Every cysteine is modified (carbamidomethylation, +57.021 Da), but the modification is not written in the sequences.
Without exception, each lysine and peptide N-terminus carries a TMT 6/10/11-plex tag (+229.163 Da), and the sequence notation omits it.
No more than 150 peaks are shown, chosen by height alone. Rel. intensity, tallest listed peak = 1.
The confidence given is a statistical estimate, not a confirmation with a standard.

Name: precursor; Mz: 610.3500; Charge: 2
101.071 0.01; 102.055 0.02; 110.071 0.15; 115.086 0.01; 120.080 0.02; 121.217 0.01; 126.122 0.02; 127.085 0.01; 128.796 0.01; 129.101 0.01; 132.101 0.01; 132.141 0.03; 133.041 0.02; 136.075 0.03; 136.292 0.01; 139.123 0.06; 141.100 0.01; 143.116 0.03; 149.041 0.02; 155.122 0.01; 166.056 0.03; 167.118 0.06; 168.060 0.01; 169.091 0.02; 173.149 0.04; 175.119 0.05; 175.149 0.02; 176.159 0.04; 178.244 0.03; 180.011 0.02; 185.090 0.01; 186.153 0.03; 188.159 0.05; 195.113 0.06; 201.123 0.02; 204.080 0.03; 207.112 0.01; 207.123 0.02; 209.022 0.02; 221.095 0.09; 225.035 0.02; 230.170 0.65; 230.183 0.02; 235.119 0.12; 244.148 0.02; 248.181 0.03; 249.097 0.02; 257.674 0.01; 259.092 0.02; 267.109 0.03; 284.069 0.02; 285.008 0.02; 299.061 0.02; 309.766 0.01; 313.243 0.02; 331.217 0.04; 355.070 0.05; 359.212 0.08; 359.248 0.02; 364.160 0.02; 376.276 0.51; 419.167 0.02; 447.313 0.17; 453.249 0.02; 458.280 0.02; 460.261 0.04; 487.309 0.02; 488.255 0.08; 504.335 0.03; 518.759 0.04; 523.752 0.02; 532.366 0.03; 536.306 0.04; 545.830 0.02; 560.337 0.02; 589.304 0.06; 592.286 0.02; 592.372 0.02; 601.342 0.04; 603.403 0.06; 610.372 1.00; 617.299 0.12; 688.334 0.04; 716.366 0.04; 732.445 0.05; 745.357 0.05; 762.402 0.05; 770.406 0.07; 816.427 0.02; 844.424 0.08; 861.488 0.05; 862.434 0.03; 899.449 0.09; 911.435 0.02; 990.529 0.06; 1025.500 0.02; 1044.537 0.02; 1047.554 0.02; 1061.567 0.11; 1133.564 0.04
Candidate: EEEAGVK [99%]
Modifications: only the fixed ones
Molecular formula: C47[13C]8H92N10[15N]2O18
Monoisotopic mass: 1218.6862 Da
Intensity explained: 37%
Cleavages seen: 6 of 6
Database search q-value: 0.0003
From protein: Rho GTPase-activating protein 24 (ARHGAP24, Q8N264)
Species: Homo sapiens
Stretches of unproven order: none
Ion assignments: 230.17 is intact tag, 376.28 is y1, 617.30 is b3, 844.42 is b6, 488.26 is b2, 359.21 is b1, 603.40 is y4, 589.30 is a3, 861.49 is y6, 745.36 is b5, 732.45 is y5, 331.22 is a1, 601.34 is precursor-H2O²⁺, 460.26 is a2, 688.33 is b4, 532.37 is y3, 816.43 is a6, 359.25 is y1-NH3, 126.12 is reporter ion, 102.06 is E immonium

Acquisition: The biological material was derived from Homo sapiens. Enzymatic digestion was performed using trypsin. Instrument of acquisition: Q Exactive.